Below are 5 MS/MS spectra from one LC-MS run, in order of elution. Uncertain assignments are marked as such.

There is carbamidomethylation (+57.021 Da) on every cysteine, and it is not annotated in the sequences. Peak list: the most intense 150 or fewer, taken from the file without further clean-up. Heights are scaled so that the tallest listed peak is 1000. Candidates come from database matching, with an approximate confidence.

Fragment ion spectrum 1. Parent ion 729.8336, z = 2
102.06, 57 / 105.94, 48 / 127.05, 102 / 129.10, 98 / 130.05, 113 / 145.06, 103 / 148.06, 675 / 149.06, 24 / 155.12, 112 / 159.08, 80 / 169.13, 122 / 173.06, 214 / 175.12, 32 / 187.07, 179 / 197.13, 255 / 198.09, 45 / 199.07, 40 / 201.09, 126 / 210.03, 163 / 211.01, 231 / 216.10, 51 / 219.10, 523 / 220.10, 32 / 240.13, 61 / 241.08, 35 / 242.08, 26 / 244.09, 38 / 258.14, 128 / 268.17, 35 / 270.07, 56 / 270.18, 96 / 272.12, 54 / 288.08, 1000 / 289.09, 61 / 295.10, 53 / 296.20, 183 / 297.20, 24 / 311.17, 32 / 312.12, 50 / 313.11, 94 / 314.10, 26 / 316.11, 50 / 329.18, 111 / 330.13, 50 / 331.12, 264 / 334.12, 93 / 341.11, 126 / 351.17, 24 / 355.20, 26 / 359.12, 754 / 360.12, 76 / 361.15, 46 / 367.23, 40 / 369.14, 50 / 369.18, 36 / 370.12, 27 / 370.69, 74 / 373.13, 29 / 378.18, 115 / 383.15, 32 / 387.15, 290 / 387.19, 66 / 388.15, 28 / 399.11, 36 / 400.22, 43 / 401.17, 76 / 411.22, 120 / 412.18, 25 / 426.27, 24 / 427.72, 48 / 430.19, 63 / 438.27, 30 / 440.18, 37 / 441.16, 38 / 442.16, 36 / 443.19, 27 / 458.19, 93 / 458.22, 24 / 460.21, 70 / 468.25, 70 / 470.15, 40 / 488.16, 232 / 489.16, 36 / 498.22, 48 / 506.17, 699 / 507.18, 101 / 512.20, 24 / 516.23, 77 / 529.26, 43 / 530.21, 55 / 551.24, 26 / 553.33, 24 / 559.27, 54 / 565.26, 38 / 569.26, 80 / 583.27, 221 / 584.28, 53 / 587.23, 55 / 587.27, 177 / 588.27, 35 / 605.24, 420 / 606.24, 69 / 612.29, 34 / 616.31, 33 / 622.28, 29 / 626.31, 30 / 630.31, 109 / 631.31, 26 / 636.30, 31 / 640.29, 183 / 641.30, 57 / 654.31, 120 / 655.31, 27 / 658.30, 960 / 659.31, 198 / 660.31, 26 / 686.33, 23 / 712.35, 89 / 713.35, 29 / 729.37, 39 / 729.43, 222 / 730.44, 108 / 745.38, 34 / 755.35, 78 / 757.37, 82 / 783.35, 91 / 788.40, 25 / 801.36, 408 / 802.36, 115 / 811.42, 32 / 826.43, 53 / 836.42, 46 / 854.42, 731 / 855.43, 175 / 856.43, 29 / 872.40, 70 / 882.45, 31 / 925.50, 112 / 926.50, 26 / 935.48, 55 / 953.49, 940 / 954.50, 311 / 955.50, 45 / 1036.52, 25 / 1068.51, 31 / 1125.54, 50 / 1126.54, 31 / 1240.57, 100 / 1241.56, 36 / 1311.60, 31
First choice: KEEEAAPVVN[Deamidated]GDAE [high]
Mass error: +0.3 ppm
Share of listed intensity explained: 77%
Protein: Failed axon connections protein (PLOB_00025530, A0ABN8NQE3)
Annotated peaks:
m/z 102.06: imm(E)
m/z 130.05: y1-H2O
m/z 145.06: internal N[Deamidated]G-CO
m/z 148.06: y1
m/z 149.06: y1 M+1
m/z 159.08: internal DA-CO
m/z 169.13: internal PV-CO
m/z 173.06: internal N[Deamidated]G
m/z 187.07: internal DA
m/z 197.13: internal PV
m/z 201.09: y2-H2O
m/z 219.10: y2
m/z 220.10: y2 M+1
m/z 240.13: b2-H2O
m/z 244.09: internal GDA
m/z 258.14: b2
m/z 268.17: internal APV
m/z 272.12: internal EAA
m/z 288.08: internal N[Deamidated]GD
m/z 289.09: internal N[Deamidated]GD M+1
m/z 296.20: internal PVV
m/z 297.20: internal PVV M+1
m/z 312.12: internal EEA-H2O
m/z 316.11: y3-H2O
m/z 330.13: internal EEA
m/z 334.12: y3
m/z 359.12: internal N[Deamidated]GDA
m/z 360.12: internal N[Deamidated]GDA M+1
m/z 367.23: internal APVV
m/z 369.18: b3-H2O
m/z 373.13: y4-H2O
m/z 378.18: b7^2
m/z 387.15: internal VN[Deamidated]GD
m/z 387.19: b3
m/z 388.15: internal VN[Deamidated]GD M+1
m/z 401.17: internal EEAA
m/z 411.22: internal PVVN[Deamidated]
m/z 427.72: b8^2
m/z 468.25: b9-H2O^2
m/z 488.16: y5-H2O
m/z 489.16: y5-H2O M+1
m/z 498.22: b4-H2O
m/z 506.17: y5
m/z 507.18: y5 M+1
m/z 516.23: b4
m/z 559.27: a5
m/z 569.26: b5-H2O
m/z 583.27: internal PVVN[Deamidated]GD
m/z 584.28: internal PVVN[Deamidated]GD M+1
m/z 587.23: y6-H2O
m/z 587.27: b5
m/z 588.27: b5 M+1
m/z 605.24: y6
m/z 606.24: y6 M+1
m/z 630.31: a6
m/z 631.31: a6 M+1
m/z 640.29: b6-H2O
m/z 641.30: b6-H2O M+1
m/z 658.30: b6
m/z 659.31: b6 M+1
m/z 660.31: b6 M+2
m/z 755.35: b7
m/z 783.35: y8-H2O
m/z 801.36: y8
m/z 802.36: y8 M+1
m/z 826.43: a8
m/z 836.42: b8-H2O
m/z 854.42: b8
m/z 855.43: b8 M+1
m/z 856.43: b8 M+2
m/z 872.40: y9
m/z 925.50: a9
m/z 926.50: a9 M+1
m/z 935.48: b9-H2O
m/z 953.49: b9
m/z 954.50: b9 M+1
m/z 955.50: b9 M+2
m/z 1068.51: b10
m/z 1125.54: b11
m/z 1126.54: b11 M+1
m/z 1240.57: b12
m/z 1241.56: b12 M+1
m/z 1311.60: b13

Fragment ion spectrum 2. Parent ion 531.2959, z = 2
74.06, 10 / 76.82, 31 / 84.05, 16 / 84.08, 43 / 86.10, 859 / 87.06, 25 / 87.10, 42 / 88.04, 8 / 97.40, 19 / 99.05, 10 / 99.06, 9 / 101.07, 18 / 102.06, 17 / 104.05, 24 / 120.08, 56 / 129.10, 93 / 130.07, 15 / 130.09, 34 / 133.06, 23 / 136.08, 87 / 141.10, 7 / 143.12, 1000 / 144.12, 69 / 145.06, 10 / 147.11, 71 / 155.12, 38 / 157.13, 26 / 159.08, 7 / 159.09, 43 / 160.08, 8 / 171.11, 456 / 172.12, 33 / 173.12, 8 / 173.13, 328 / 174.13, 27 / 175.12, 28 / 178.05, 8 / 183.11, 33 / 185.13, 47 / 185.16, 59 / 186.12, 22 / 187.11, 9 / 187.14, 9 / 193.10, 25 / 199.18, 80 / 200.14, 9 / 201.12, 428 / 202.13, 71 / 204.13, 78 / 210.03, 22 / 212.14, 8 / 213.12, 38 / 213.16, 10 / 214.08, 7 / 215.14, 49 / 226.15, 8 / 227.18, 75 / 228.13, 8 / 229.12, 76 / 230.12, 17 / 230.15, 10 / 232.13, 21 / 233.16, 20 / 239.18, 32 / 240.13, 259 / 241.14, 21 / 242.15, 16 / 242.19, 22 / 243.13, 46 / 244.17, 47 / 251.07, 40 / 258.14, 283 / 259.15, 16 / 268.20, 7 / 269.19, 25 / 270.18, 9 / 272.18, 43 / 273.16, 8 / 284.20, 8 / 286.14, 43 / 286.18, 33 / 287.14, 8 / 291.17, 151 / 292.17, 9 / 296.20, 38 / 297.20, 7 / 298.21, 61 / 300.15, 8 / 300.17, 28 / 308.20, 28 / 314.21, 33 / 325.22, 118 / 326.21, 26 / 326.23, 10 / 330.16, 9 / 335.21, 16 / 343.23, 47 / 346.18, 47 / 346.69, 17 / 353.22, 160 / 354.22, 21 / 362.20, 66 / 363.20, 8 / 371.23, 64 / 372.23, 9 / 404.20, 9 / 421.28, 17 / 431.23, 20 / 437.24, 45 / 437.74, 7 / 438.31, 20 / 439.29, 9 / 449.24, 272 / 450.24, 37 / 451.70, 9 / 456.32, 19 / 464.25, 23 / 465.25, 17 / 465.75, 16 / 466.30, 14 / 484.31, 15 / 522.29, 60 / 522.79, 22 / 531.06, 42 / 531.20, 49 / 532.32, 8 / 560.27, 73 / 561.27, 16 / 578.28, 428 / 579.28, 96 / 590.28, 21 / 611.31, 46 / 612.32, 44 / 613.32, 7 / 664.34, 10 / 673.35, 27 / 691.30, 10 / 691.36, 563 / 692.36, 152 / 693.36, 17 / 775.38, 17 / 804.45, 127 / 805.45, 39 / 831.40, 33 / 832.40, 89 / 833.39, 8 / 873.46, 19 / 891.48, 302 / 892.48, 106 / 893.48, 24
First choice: GLSLLESASGK [medium]
Annotated peaks:
m/z 84.05: imm(E-H2O)
m/z 84.08: imm(K-NH3)
m/z 86.10: imm(L/I)
m/z 87.10: imm(L/I) M+1
m/z 102.06: imm(E)
m/z 129.10: y1-H2O
m/z 130.09: y1-NH3
m/z 143.12: a2
m/z 144.12: a2 M+1
m/z 145.06: internal SG
m/z 147.11: y1
m/z 159.08: internal SA
m/z 171.11: b2
m/z 172.12: b2 M+1
m/z 173.12: b2 M+2
m/z 173.13: internal LS-CO
m/z 174.13: internal LS-CO M+1
m/z 183.11: internal LS-H2O
m/z 186.12: y2-H2O
m/z 187.11: y2-NH3
m/z 199.18: internal LL-CO
m/z 201.12: internal LS
m/z 202.13: internal LS M+1
m/z 204.13: y2
m/z 215.14: internal LE-CO
m/z 227.18: internal LL
m/z 230.15: a3
m/z 240.13: b3-H2O
m/z 241.14: b3-H2O M+1
m/z 243.13: internal LE
m/z 258.14: b3
m/z 259.15: b3 M+1
m/z 273.16: y3-H2O
m/z 291.17: y3
m/z 292.17: y3 M+1
m/z 296.20: internal LSL-H2O
m/z 297.20: internal LSL-H2O M+1
m/z 314.21: internal LSL
m/z 330.16: internal LES
m/z 343.23: a4
m/z 346.18: y7^2
m/z 346.69: y7^2 M+1
m/z 353.22: b4-H2O
m/z 354.22: b4-H2O M+1
m/z 362.20: y4
m/z 363.20: y4 M+1
m/z 371.23: b4
m/z 372.23: b4 M+1
m/z 431.23: y5-H2O
m/z 437.24: y9-H2O^2
m/z 437.74: y9-H2O^2 M+1
m/z 449.24: y5
m/z 450.24: y5 M+1
m/z 456.32: a5
m/z 466.30: b5-H2O
m/z 484.31: b5
m/z 522.29: precursor-H2O^2
m/z 522.79: precursor-H2O^2 M+1
m/z 560.27: y6-H2O
m/z 561.27: y6-H2O M+1
m/z 578.28: y6
m/z 579.28: y6 M+1
m/z 673.35: y7-H2O
m/z 691.36: y7
m/z 692.36: y7 M+1
m/z 693.36: y7 M+2
m/z 804.45: y8
m/z 805.45: y8 M+1
m/z 873.46: y9-H2O
m/z 891.48: y9
m/z 892.48: y9 M+1
m/z 893.48: y9 M+2

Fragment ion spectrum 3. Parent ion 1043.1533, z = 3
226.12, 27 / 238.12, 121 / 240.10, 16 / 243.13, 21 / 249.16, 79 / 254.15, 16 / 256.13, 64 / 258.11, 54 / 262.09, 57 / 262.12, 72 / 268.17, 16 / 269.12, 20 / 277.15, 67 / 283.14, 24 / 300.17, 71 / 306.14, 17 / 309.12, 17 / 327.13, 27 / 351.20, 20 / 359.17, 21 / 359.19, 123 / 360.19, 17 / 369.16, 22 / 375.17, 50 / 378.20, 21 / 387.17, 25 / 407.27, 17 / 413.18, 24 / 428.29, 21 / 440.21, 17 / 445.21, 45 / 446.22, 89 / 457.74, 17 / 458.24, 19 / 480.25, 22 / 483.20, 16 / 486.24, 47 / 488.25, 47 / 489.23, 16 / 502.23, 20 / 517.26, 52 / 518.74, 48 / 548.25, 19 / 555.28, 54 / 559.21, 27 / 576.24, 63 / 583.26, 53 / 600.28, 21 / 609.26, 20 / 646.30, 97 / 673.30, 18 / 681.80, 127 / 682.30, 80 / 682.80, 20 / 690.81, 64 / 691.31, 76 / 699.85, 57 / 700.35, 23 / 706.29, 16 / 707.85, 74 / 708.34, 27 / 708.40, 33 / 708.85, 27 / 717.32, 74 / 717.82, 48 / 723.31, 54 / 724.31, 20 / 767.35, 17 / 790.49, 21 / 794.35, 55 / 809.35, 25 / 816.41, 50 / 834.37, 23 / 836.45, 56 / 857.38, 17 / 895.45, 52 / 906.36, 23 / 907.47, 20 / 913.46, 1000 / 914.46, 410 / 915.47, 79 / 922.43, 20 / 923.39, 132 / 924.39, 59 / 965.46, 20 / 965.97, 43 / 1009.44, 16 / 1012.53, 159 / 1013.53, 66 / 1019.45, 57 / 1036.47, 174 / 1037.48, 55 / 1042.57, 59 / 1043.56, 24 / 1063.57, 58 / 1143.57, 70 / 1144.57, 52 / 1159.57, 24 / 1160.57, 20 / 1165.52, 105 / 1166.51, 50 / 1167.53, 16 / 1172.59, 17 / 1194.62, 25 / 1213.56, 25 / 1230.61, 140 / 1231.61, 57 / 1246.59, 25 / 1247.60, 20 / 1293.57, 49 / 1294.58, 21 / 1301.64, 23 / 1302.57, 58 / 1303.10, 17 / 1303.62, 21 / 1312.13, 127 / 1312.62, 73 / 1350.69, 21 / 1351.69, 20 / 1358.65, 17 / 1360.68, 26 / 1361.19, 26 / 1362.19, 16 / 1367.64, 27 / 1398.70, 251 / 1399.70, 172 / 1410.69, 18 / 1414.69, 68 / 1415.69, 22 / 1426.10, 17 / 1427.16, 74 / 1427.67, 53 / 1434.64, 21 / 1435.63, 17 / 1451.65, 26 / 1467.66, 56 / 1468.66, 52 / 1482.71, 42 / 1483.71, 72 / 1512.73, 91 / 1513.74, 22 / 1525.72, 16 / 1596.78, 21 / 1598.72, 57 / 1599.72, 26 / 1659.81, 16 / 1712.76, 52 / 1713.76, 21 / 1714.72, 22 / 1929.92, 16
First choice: NPSNYFAEIEQSAFNP[Oxidation]ASMVPGIEASPDK picked at isotope +1 [fairly high]
Share of listed intensity explained: 55%
Protein: Catalase (PLOB_00046201, A0ABN8PNA4)
Annotated peaks:
m/z 238.12: internal ASP-H2O
m/z 240.10: internal EQ-H2O
m/z 243.13: internal EI
m/z 254.15: internal VPG
m/z 256.13: internal ASP
m/z 258.11: internal EQ
m/z 262.12: internal FN
m/z 268.17: internal PGI
m/z 306.14: internal SAF
m/z 359.19: y3
m/z 360.19: y3 M+1
m/z 375.17: internal FNP[Oxidation]
m/z 413.18: b4
m/z 446.22: y4
m/z 502.23: internal P[Oxidation]ASMV
m/z 517.26: y5
m/z 548.25: a5
m/z 555.28: internal PGIEAS
m/z 559.21: b5-NH3
m/z 576.24: b5
m/z 609.26: internal PSNYF
m/z 646.30: y6
m/z 706.29: b6-NH3
m/z 707.85: y14^2
m/z 708.34: y14^2 M+1
m/z 708.85: y14^2 M+2
m/z 723.31: b6
m/z 724.31: b6 M+1
m/z 794.35: b7
m/z 816.41: y8
m/z 895.45: y9-H2O
m/z 906.36: b8-NH3
m/z 913.46: y9
m/z 914.46: y9 M+1
m/z 915.47: y9 M+2
m/z 923.39: b8
m/z 924.39: b8 M+1
m/z 1012.53: y10
m/z 1013.53: y10 M+1
m/z 1019.45: b9-NH3
m/z 1036.47: b9
m/z 1037.48: b9 M+1
m/z 1143.57: y11
m/z 1144.57: y11 M+1
m/z 1165.52: b10
m/z 1166.51: b10 M+1
m/z 1230.61: y12
m/z 1231.61: y12 M+1
m/z 1293.57: b11
m/z 1301.64: y13
m/z 1414.69: y14
m/z 1415.69: y14 M+1
m/z 1451.65: b13
m/z 1598.72: b14
m/z 1599.72: b14 M+1
m/z 1712.76: b15
m/z 1713.76: b15 M+1

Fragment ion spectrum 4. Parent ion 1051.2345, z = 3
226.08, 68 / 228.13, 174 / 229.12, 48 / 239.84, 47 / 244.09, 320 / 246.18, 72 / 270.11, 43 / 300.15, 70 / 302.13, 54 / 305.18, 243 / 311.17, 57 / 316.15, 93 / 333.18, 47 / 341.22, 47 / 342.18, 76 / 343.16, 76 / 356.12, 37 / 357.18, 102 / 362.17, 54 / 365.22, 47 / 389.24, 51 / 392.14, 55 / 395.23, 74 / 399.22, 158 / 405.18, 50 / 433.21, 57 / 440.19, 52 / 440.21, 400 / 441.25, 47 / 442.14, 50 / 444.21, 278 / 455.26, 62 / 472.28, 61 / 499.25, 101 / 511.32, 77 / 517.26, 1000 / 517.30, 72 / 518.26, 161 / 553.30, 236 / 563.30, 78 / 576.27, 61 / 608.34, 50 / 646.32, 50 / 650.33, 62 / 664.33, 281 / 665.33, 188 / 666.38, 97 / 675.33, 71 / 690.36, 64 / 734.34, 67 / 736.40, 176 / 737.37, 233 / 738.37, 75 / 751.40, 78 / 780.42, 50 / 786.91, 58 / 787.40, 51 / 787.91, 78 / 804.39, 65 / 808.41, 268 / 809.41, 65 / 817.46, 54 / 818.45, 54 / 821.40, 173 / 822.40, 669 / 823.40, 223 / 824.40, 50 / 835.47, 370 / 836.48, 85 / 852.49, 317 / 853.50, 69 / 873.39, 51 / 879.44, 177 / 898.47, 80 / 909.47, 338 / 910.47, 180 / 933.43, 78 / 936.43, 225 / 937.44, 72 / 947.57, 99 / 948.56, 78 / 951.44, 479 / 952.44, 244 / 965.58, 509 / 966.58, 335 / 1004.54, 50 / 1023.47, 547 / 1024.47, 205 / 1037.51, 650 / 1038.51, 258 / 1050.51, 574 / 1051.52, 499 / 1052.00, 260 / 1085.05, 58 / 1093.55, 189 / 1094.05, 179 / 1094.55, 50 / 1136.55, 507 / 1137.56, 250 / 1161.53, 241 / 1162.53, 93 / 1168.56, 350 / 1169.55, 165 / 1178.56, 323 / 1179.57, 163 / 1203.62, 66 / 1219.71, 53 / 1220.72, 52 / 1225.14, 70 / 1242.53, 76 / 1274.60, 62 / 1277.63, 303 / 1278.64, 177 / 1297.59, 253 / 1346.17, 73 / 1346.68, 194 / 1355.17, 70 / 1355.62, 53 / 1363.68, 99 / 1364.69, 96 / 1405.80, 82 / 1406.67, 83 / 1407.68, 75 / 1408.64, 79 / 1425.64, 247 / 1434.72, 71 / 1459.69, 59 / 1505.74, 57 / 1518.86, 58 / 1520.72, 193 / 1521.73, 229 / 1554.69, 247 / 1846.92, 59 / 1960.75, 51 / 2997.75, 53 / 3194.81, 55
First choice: QLLGVNQVLPGVGELINEVQVEGTFPDGTK picked at isotope +1 [fairly high]
Share of listed intensity explained: 50%
Protein: Urease (PLOB_00039705, A0ABN8MXF7)
Annotated peaks:
m/z 226.08: internal NE-H2O
m/z 228.13: internal QV
m/z 229.12: internal EV
m/z 244.09: internal NE
m/z 270.11: internal PDG
m/z 300.15: internal GEL
m/z 305.18: y3
m/z 311.17: internal PGVG
m/z 341.22: internal QVL
m/z 342.18: internal VNQ
m/z 343.16: internal NEV
m/z 357.18: internal INE
m/z 395.23: b4-NH3
m/z 399.22: internal VGEL
m/z 440.21: internal PGVGE
m/z 441.25: internal VNQV
m/z 455.26: internal NQVL
m/z 499.25: y5-H2O
m/z 511.32: b5
m/z 517.26: y5
m/z 518.26: y5 M+1
m/z 553.30: internal PGVGEL
m/z 608.34: b6-NH3
m/z 646.32: y6-H2O
m/z 664.33: y6
m/z 665.33: y6 M+1
m/z 736.40: b7-NH3
m/z 804.39: y8-H2O
m/z 808.41: y15-H2O^2
m/z 822.40: y8
m/z 823.40: y8 M+1
m/z 824.40: y8 M+2
m/z 835.47: b8-NH3
m/z 836.48: b8-NH3 M+1
m/z 852.49: b8
m/z 853.50: b8 M+1
m/z 933.43: y9-H2O
m/z 947.57: b9-H2O
m/z 948.56: b9-NH3
m/z 951.44: y9
m/z 952.44: y9 M+1
m/z 965.58: b9
m/z 966.58: b9 M+1
m/z 1093.55: y21^2
m/z 1094.05: y21^2 M+1
m/z 1094.55: y21^2 M+2
m/z 1161.53: y11-NH3
m/z 1162.53: y11-NH3 M+1
m/z 1178.56: y11
m/z 1179.57: y11 M+1
m/z 1277.63: y12
m/z 1278.64: y12 M+1
m/z 1406.67: y13
m/z 1407.68: y13 M+1
m/z 1520.72: y14
m/z 1521.73: y14 M+1

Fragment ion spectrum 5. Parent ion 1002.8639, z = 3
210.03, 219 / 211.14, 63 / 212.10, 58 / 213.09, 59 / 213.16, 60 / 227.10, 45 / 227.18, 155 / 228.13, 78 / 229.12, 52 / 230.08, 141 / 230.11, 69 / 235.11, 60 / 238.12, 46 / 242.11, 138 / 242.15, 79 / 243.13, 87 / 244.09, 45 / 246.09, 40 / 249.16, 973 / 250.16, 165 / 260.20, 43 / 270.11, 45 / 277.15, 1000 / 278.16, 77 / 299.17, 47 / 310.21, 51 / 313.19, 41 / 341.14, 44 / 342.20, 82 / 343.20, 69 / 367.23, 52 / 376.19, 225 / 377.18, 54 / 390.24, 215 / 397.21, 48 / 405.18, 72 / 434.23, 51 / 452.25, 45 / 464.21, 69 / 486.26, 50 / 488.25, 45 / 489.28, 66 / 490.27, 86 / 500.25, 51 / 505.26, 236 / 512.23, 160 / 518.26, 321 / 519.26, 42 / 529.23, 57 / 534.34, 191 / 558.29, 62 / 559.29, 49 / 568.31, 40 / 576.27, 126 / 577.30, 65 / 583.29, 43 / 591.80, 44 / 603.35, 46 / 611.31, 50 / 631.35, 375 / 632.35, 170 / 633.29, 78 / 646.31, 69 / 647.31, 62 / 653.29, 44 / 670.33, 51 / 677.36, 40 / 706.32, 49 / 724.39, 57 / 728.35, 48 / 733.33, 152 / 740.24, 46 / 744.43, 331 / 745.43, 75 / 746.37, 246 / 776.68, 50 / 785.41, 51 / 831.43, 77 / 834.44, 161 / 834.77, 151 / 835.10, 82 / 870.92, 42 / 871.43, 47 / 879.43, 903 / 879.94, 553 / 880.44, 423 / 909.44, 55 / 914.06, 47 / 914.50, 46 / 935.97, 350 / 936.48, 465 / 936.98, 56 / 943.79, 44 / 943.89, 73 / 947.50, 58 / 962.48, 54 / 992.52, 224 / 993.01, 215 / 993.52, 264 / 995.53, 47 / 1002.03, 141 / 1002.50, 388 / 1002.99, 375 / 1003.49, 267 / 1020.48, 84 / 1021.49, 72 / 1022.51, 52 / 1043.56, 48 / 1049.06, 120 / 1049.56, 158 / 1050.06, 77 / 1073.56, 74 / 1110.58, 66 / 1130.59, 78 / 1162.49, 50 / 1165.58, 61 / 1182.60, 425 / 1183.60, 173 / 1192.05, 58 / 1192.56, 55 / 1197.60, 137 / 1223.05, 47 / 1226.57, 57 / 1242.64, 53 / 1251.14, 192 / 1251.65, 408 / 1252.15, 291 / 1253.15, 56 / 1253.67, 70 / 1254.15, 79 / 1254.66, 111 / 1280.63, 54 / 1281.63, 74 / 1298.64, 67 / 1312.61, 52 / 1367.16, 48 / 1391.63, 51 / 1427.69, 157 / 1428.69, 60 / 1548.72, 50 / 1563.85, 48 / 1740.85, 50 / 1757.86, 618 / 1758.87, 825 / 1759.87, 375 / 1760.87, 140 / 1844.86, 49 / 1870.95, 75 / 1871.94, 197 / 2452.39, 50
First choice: YLLDPGSYLIIPTTFEPNHQGDFIVR picked at isotope +1 [fairly high]
Share of listed intensity explained: 63%
Protein: Uncharacterized protein (PLOB_00041362, A0ABN8PFT9)
Annotated peaks:
m/z 211.14: internal IP
m/z 212.10: internal PN
m/z 213.09: internal DP
m/z 213.16: internal IV
m/z 227.10: internal EP
m/z 227.18: internal LL
m/z 229.12: internal LD
m/z 242.11: internal PGS
m/z 249.16: a2
m/z 250.16: a2 M+1
m/z 270.11: internal DPG
m/z 277.15: b2
m/z 278.16: b2 M+1
m/z 341.14: internal EPN
m/z 342.20: internal LLD
m/z 390.24: b3
m/z 405.18: internal PGSY
m/z 486.26: y8^2
m/z 505.26: b4
m/z 518.26: internal PGSYL
m/z 519.26: internal PGSYL M+1
m/z 534.34: y4
m/z 576.27: internal PTTFE
m/z 583.29: y10-NH3^2
m/z 591.80: y10^2
m/z 631.35: internal PGSYLI
m/z 632.35: internal PGSYLI M+1
m/z 728.35: b7-H2O
m/z 746.37: b7
m/z 834.44: y7
m/z 870.92: y15-NH3^2
m/z 871.43: y15-NH3^2 M+1
m/z 879.43: y15^2
m/z 879.94: y15^2 M+1
m/z 880.44: y15^2 M+2
m/z 909.44: b8
m/z 935.97: y16^2
m/z 936.48: y16^2 M+1
m/z 936.98: y16^2 M+2
m/z 992.52: y17^2
m/z 993.01: y17^2 M+1
m/z 1022.51: b9
m/z 1049.06: y18^2
m/z 1049.56: y18^2 M+1
m/z 1050.06: y18^2 M+2
m/z 1130.59: y19^2
m/z 1165.58: y10-NH3
m/z 1182.60: y10
m/z 1183.60: y10 M+1
m/z 1242.64: y22-NH3^2
m/z 1251.14: y22^2
m/z 1251.65: y22^2 M+1
m/z 1252.15: y22^2 M+2
m/z 1757.86: y15
m/z 1758.87: y15 M+1
m/z 1759.87: y15 M+2
m/z 1760.87: y15 M+3
m/z 1870.95: y16
m/z 1871.94: y16 M+1

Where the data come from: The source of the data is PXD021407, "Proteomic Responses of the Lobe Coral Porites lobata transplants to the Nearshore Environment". Taxon: Porites lobata. Recorded for this sample: material: coral fragment; extract: host S9 post-mitochondrial protein fraction, tryptic digest. Proteins were digested with trypsin. Instrument used: Q Exactive. Fragmentation used: HCD.